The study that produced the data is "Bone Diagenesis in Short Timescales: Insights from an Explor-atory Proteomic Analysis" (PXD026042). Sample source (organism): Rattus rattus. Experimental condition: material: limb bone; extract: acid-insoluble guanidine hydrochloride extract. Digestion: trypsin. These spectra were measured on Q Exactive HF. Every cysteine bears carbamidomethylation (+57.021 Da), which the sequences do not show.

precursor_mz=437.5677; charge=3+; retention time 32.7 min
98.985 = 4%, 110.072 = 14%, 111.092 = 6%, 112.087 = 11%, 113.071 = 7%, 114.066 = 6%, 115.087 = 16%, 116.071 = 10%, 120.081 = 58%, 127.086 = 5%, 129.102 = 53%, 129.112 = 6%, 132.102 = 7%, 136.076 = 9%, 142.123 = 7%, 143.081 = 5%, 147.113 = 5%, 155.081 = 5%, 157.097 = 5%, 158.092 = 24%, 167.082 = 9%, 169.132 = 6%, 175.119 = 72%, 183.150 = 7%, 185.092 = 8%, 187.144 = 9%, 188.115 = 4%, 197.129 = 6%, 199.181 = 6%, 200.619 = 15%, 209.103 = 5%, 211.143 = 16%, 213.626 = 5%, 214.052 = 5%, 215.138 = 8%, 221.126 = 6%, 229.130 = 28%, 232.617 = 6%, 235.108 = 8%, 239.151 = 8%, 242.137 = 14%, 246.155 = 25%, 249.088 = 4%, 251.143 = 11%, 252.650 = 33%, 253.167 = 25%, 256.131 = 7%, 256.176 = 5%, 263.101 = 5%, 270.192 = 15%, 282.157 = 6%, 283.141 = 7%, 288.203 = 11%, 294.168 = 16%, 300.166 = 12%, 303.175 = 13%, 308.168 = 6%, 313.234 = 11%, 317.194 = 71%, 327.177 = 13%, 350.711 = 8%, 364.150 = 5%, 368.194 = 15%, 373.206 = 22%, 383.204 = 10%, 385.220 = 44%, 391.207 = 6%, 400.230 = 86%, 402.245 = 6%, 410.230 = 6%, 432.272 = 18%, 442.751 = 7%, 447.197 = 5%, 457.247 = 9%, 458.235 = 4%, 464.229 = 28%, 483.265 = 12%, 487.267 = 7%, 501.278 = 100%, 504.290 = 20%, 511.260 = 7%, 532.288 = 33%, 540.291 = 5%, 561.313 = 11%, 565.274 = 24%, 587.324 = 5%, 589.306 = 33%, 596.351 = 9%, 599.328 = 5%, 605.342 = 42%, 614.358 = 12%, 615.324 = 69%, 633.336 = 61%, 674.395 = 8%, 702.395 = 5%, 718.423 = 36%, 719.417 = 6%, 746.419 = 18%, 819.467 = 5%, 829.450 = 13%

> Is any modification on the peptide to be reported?
Yes, report oxidation on M8.

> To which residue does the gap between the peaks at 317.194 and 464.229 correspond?
A gap of 147.035 fits methionine (M) with oxidation, residue mass 147.035.

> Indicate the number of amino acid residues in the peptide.
Number of residues: 11.

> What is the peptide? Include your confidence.
LRDFTLTM[Oxidation]AAR (very strong)

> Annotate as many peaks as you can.
R-17 immonium at 112.087; int AA-28 at 115.087; F immonium at 120.081; b(2)-17(2+) at 127.086; R immonium at 129.112; int AA at 143.081; y(1)-17 at 158.092; y(1) at 175.119; int TL-28 at 187.144; int TL-18 at 197.129; y(4)-64(2+) at 200.619; int TL at 215.138; y(2)-17 at 229.130; y(4)(2+) at 232.617; int DF-28 at 235.108; y(2) at 246.155; int TM[Oxidation] at 249.088; y(5)-64(2+) at 251.143; b(2)-17 at 253.167; int DF at 263.101; b(2) at 270.192; y(5)(2+) at 283.141; y(3)-17 at 300.166; b(5)-18(2+) at 308.168; y(3) at 317.194; int DFT at 364.150; b(3)-17 at 368.194; b(3) at 385.220; y(4)-64 at 400.230; y(4)-17 at 447.197; y(4) at 464.229; y(5)-64 at 501.278; a(4) at 504.290; b(4) at 532.288; y(5) at 565.274; a(5) at 605.342; y(6)-64 at 614.358; b(5)-18 at 615.324; b(5) at 633.336; a(6) at 718.423; b(6) at 746.419; b(7)-18 at 829.450

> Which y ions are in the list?
y1, y2, y3, y4 and y5.

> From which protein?
Olfactomedin-like protein 3 (Olfml3, B0BNI5, Rattus norvegicus), residues 186 to 196.

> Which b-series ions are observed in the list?
b2, b3, b4, b5 and b6.